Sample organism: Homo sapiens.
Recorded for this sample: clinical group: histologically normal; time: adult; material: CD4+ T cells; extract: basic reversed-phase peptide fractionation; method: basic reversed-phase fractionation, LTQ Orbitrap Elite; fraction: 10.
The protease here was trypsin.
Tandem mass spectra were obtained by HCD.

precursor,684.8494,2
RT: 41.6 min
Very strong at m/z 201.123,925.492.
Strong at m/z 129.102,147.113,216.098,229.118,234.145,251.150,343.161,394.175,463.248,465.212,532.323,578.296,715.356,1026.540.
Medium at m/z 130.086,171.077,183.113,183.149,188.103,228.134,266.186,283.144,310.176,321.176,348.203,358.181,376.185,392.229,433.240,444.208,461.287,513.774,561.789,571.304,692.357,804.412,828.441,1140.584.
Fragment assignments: 147.113 [y1+]; 234.145 [y2+]; 394.175 [y3+]; 465.212 [y4+]; 578.296 [y5+]; 715.356 [y6+]; 358.181 [y6++]; 828.441 [y7+]; 925.492 [y8+]; 463.248 [y8++]; 1026.540 [y9+]; 513.774 [y9++]; 1140.584 [y10+]; 229.118 [b2+]; 343.161 [b3+]; 444.208 [b4+]; 129.102 [y1-H2O+]; 130.086 [y1-NH3+]; 561.789 [y10-H2O++]; 201.123 [a2+]; 188.103 [internal-NT-CO]; 216.098 [internal-NT]; 228.134 [internal-LN]; 251.150 [internal-LH]; 348.203 [internal-PLH]; 461.287 [internal-PLHL]; 532.323 [internal-PLHLA]; 692.357 [internal-PLHLAC[Carbamidomethyl]]
Peptide call: DLNTPLHLAC[Carbamidomethyl]SK
Match confidence: 0.99
Modified residues: carbamidomethylation on C10
Theoretical neutral mass: 1367.6867 Da
Precursor error: -1.8 ppm
Intensity explained: 87%
Backbone bonds with an ion: 10 of 11
Source protein: Serine/threonine-protein phosphatase 6 regulatory ankyrin repeat subunit B (ANKRD44, Q8N8A2)
Protein positions: 905-916
Protein's organism: Homo sapiens
Precursor neutral mass: 1367.684 Da
Order not shown by the fragments: D1-L2